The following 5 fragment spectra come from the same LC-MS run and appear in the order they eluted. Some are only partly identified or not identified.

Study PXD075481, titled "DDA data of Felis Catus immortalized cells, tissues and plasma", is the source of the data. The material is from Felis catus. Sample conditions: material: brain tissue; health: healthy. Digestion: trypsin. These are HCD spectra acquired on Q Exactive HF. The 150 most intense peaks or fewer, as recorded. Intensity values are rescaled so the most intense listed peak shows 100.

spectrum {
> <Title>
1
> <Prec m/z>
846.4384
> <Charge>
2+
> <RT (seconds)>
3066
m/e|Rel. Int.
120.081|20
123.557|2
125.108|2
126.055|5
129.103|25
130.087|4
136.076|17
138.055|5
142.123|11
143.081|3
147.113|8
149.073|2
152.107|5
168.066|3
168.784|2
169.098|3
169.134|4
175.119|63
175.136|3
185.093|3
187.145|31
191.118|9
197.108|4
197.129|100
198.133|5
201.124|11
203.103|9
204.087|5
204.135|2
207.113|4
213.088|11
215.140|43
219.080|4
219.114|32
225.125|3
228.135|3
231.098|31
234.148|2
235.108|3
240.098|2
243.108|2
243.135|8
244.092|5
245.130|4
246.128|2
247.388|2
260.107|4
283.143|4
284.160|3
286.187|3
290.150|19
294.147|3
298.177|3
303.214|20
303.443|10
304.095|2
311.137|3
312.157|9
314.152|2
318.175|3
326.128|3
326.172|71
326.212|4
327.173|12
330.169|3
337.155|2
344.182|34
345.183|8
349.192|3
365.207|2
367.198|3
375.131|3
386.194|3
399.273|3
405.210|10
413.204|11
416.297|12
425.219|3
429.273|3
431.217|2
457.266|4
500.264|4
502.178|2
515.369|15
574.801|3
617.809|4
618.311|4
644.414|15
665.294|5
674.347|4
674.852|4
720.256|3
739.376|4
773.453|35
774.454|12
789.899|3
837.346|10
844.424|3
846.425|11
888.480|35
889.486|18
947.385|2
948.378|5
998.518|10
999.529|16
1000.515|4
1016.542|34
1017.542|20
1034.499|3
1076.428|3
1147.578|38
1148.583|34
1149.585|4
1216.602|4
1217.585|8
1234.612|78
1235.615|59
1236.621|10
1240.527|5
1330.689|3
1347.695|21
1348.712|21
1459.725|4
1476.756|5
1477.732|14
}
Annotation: 175.119 = y1 +R | 303.214 = y2 +K | 416.297 = y3 +I | 515.369 = y4 +V | 644.414 = y5 +E | 773.453 = y6 +E | 888.480 = y7 +D | 1016.542 = y8 +Q | 1147.578 = y9 +M | 1234.612 = y10 +S | 617.809 = y10(2+) | 1347.695 = y11 +L | 674.347 = y11(2+) | 215.140 = b2 +LT | 344.182 = b3 +E | 457.266 = b4 +L | 286.187 = y2-17 | 399.273 = y3-17 | 500.264 = y8-17(2+) | 1216.602 = y10-18 | 1217.585 = y10-17 | 1459.725 = y12-17 | 197.129 = b2-18 | 326.172 = b3-18 | 187.145 = a2 | 429.273 = a4 | 201.124 = internal LS | 203.103 = internal TE-28 | 213.088 = internal TE-18 | 219.080 = internal SM | 225.125 = internal EL-18 | 231.098 = internal TE | 243.135 = internal EL | 244.092 = internal QD | 260.107 = internal MQ | 312.157 = internal ELS-18 | 330.169 = internal ELS | 375.131 = internal MQD | 431.217 = internal TELS | 502.178 = internal QDEE | 198.133 = b2-18 isotope | 327.173 = b3-18 isotope | 345.183 = b3 isotope | 618.311 = y10(2+) isotope | 674.852 = y11(2+) isotope | 774.454 = y6 isotope | 889.486 = y7 isotope | 1017.542 = y8 isotope | 1148.583 = y9 isotope | 1149.585 = y9 2nd isotope | 1235.615 = y10 isotope | 1236.621 = y10 2nd isotope
Ranked matches:
* LTELSMQDEEVIKR picked at isotope +1 (99%)
Theoretical neutral mass: 1689.8607 Da | Protein match: Mitochondrial import inner membrane translocase subunit (TIMM10, A0ABI7ZAG0) | Species: Felis catus

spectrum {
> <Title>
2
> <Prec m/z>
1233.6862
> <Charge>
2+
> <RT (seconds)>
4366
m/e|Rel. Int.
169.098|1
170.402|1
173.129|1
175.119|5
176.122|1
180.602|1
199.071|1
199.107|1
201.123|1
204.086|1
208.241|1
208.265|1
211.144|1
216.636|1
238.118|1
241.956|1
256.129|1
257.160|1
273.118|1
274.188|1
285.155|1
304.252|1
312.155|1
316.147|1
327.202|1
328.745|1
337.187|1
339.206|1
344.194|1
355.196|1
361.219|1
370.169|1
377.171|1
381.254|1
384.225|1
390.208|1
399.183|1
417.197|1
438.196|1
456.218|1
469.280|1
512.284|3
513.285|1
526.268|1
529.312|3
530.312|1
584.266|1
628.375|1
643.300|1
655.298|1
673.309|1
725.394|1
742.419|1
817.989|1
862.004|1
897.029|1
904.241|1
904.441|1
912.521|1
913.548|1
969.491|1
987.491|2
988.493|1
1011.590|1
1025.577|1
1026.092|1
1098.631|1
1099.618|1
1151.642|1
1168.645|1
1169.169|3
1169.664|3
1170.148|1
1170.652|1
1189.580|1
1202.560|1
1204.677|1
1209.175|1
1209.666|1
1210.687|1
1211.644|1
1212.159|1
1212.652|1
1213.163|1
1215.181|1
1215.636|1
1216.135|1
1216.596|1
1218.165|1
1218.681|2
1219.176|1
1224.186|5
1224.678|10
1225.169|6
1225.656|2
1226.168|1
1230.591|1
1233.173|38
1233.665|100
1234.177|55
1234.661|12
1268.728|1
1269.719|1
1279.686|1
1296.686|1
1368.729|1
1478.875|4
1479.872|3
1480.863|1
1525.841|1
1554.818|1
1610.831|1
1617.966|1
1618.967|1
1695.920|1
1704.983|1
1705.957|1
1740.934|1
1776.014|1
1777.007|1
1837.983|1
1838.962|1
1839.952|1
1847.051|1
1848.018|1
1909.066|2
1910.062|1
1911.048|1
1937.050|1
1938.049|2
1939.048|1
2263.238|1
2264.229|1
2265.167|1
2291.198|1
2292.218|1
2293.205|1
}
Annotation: 175.119 = y1 +R | 274.188 = y2 +V | 361.219 = y3 +S | 529.312 = y5 +PA | 628.375 = y6 +V | 742.419 = y7 +N | 912.521 = y9 +GL | 1011.590 = y10 +V | 1098.631 = y11 +S | 1268.728 = y13 +VA | 1478.875 = y15 +PL | 817.989 = y16(2+) +R | 897.029 = y18(2+) +AS | 1168.645 = y24(2+) | 417.197 = b4 | 673.309 = b7 +GQA | 987.491 = b10 +ASR | 1296.686 = b13 +PLV | 1610.831 = b17 | 1837.983 = b19 +LN | 1937.050 = b20 +V | 2291.198 = b24 | 257.160 = y2-17 | 344.194 = y3-17 | 512.284 = y5-17 | 725.394 = y7-17 | 1151.642 = y12-18 | 1617.966 = y16-17 | 1704.983 = y17-17 | 1776.014 = y18-17 | 1847.051 = y19-17 | 199.071 = b2-18 | 312.155 = b3-18 | 399.183 = b4-18 | 584.266 = b6-18 | 655.298 = b7-18 | 969.491 = b10-18 | 1279.686 = b13-17 | 1705.957 = b18-18 | 2263.238 = a24 | 1224.186 = prec-18(2+) | 1224.678 = prec-17(2+) | 1233.173 = prec(2+) | 169.098 = internal PA | 173.129 = internal SL-28 | 201.123 = internal SL | 211.144 = internal PL | 238.118 = internal PAS-18 | 256.129 = internal PAS | 273.118 = internal SGQ | 285.155 = internal GLN | 327.202 = internal LNV | 355.196 = internal VPAS | 384.225 = internal VGLN | 176.122 = y1 isotope | 513.285 = y5-17 isotope | 530.312 = y5 isotope | 988.493 = b10 isotope | 1225.169 = prec-17(2+) isotope | 1233.665 = prec(2+) isotope | 1234.177 = prec(2+) 2nd isotope | 1479.872 = y15 isotope | 1480.863 = y15 2nd isotope | 1618.967 = y16-17 isotope | 1777.007 = y18-17 isotope | 1938.049 = b20 isotope | 1939.048 = b20 2nd isotope | 2264.229 = a24 isotope | 2292.218 = b24 isotope | 2293.205 = b24 2nd isotope
Ranked matches:
* ESLSGQAASRPLVASVGLNVPASVR picked at isotope +1 (99%)
Theoretical neutral mass: 2464.3398 Da | Protein match: Cytochrome b-c1 complex subunit Rieske, mitochondrial (UQCRFS1, A0ABI7W692) | Species: Felis catus

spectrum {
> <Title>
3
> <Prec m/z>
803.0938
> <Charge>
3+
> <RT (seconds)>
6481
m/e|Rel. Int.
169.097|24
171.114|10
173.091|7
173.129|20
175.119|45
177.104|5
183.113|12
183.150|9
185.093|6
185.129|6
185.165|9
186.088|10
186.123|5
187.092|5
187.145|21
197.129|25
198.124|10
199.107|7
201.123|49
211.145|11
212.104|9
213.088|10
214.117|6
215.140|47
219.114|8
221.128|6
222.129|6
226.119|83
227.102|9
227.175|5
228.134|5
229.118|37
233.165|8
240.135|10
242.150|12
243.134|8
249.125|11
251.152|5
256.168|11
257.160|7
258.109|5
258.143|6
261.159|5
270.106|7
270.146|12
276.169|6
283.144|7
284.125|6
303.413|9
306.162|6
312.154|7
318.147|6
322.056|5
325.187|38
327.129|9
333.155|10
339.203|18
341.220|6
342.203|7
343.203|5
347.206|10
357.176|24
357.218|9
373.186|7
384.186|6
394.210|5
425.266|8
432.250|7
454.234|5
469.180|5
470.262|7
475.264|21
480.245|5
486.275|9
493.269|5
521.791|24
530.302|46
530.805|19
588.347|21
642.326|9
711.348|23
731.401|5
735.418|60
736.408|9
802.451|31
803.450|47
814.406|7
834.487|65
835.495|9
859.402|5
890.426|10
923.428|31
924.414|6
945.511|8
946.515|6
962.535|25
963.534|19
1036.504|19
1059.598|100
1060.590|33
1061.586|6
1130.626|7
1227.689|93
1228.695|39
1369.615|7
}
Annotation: 175.119 = y1 +R | 276.169 = y2 +T | 347.206 = y3 +A | 475.264 = y4 +Q | 588.347 = y5 +L | 735.418 = y6 +F | 834.487 = y7 +V | 962.535 = y8 +Q | 1059.598 = y9 +P | 530.302 = y9(2+) | 1130.626 = y10 +A | 1227.689 = y11 +P | 256.168 = b3 +AAI | 357.218 = b4 +T | 945.511 = y8-17 | 521.791 = y9-17(2+) | 339.203 = b4-18 | 486.275 = b5-18 | 890.426 = b9-18 | 240.135 = internal APA | 325.187 = internal PQV | 394.210 = internal PAPQ | 530.805 = y9(2+) isotope | 835.495 = y7 isotope | 946.515 = y8-17 isotope | 963.534 = y8 isotope | 1228.695 = y11 isotope
Ranked matches:
* AAITFSTESLSAPAPQVFLQATR picked at isotope +1 (99%)
Theoretical neutral mass: 2405.2591 Da | Protein match: G-protein coupled receptors family 3 profile domain-containing protein (GPR158, A0ABI7YDC2) | Species: Felis catus

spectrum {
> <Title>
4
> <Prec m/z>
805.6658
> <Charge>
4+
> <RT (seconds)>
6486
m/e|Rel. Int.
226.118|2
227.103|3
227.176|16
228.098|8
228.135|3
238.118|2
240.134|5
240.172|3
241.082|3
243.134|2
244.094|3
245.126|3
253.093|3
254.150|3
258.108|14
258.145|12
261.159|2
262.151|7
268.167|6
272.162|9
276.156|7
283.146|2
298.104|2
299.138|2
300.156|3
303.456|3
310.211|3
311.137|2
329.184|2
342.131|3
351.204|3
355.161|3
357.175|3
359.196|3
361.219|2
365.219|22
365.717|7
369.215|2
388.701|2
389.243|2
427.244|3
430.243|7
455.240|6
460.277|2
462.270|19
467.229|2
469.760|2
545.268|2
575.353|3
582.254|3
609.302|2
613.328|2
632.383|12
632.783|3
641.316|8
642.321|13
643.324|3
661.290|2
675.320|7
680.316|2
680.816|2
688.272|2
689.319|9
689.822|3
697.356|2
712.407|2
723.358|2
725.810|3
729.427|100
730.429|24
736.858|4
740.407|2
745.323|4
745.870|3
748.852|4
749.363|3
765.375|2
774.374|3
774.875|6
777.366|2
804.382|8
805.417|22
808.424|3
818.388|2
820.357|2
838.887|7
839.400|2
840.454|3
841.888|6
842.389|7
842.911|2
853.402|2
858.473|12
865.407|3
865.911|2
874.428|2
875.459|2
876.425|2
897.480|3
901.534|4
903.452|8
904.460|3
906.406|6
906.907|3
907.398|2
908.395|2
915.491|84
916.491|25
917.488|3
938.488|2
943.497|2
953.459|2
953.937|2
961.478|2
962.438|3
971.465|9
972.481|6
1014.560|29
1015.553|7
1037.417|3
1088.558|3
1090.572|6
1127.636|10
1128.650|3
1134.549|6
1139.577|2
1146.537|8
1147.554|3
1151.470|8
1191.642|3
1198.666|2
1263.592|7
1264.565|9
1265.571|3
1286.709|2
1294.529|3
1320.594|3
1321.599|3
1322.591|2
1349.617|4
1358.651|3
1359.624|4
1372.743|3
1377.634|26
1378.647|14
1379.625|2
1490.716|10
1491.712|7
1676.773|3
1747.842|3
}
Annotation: 262.151 = y2 +SR | 361.219 = y3 +V | 462.270 = y4 +T | 575.353 = y5 +I | 632.383 = y6 +G | 729.427 = y7 +P | 365.219 = y7(2+) | 858.473 = y8 +E | 915.491 = y9 +G | 1014.560 = y10 +V | 1127.636 = y11 +L | 1198.666 = y12 +A | 1372.743 = y14 +SS | 227.176 = b2 +IL | 808.424 = b7 | 971.465 = b8 +Y | 1134.549 = b9 +Y | 1263.592 = b10 +E | 1320.594 = b11 +G | 1377.634 = b12 +G | 689.319 = b12(2+) | 1490.716 = b13 +I | 745.870 = b13(2+) | 774.374 = b14(2+) +G | 1676.773 = b15 +E | 838.887 = b15(2+) | 1747.842 = b16 +A | 874.428 = b16(2+) | 245.126 = y2-17 | 712.407 = y7-17 | 840.454 = y8-18 | 897.480 = y9-18 | 310.211 = b3-18 | 953.459 = b8-18 | 1359.624 = b12-18 | 680.316 = b12-18(2+) | 736.858 = b13-18(2+) | 765.375 = b14-18(2+) | 865.407 = b16-18(2+) | 805.417 = prec(4+) | 227.103 = internal EP | 228.135 = internal GGI | 240.134 = internal AVS-18 | 244.094 = internal EGG | 253.093 = internal DH | 254.150 = internal SAL-18 | 258.108 = internal GEA | 258.145 = internal AVS | 268.167 = internal PGI | 272.162 = internal SAL | 300.156 = internal IGE | 357.175 = internal EGGI | 359.196 = internal SSAL | 369.215 = internal PGIT | 365.717 = y7(2+) isotope | 680.816 = b12-18(2+) isotope | 689.822 = b12(2+) isotope | 730.429 = y7 isotope | 774.875 = b14(2+) isotope | 865.911 = b16-18(2+) isotope | 916.491 = y9 isotope | 917.488 = y9 2nd isotope | 1321.599 = b11 isotope | 1322.591 = b11 2nd isotope | 1378.647 = b12 isotope | 1491.712 = b13 isotope
Ranked matches:
* ILTVEDHYYEGGIGEAVSSALVGEPGITVSR picked at isotope +1 (99%)
Theoretical neutral mass: 3217.6143 Da | Protein match: Transketolase (TKT, A0ABI7YVR3) | Species: Felis catus

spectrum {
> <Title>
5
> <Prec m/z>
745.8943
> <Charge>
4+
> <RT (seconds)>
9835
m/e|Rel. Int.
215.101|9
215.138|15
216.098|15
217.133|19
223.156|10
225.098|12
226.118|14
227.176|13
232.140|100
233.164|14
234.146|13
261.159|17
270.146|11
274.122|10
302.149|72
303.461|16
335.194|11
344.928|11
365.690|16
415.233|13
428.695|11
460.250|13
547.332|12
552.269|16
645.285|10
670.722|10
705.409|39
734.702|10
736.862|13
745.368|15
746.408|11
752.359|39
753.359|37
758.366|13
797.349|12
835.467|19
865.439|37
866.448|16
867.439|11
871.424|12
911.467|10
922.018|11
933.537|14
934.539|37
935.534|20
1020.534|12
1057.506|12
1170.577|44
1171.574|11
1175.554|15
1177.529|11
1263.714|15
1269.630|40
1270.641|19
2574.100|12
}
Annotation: 705.409 = y7 | 933.537 = y9 +EV | 797.349 = b7 | 1057.506 = b9 +FL | 1170.577 = b10 +I | 1269.630 = b11 +V | 215.138 = y4-17(2+) | 934.539 = y9 isotope | 1171.574 = b10 isotope | 1270.641 = b11 isotope
Ranked matches:
* VSSEQEHFLIVPFGLLYSEVTASSLVK picked at isotope +1 (60%)
* anything else (40%)